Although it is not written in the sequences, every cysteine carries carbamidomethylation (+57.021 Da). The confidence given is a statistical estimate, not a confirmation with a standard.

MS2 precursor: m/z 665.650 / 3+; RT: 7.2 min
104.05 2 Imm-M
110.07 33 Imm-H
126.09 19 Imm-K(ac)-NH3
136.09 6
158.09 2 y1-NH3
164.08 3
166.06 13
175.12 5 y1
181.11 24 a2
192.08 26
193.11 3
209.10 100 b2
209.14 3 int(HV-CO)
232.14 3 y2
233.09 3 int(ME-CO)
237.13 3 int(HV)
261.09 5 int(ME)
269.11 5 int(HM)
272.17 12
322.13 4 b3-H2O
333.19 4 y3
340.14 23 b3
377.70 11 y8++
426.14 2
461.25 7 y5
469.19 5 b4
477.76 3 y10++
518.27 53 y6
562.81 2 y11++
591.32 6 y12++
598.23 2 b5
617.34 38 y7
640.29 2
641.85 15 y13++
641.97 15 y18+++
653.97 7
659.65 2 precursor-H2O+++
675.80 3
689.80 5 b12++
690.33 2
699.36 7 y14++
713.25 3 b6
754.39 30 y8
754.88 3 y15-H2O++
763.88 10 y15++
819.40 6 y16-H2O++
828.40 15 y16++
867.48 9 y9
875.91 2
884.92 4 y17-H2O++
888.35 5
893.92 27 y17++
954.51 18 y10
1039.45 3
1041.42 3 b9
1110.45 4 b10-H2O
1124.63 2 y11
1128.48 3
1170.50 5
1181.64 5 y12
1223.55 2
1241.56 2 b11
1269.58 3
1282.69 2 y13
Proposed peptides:
- AHMEEDTGK[Acetyl]SLHVGGATGR (99%)
Modifications: acetylation on K9 | Chemical formula: C81H131N27O30S | Calculated monoisotopic mass: 1993.9276 Da | From protein: Aspartyl/glutamyl-tRNA(Asn/Gln) amidotransferase subunit B (gatB, Q9Z578) | Location: 136-154 | Protein's organism: Streptomyces coelicolor | Measured neutral mass: 1993.928 Da | Order taken from the database: G15-A16

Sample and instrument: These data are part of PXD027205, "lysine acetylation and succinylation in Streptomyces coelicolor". The specimen is from Streptomyces coelicolor. Proteolysis: trypsin. MS2 spectra: HCD, acquired on Q Exactive HF-X.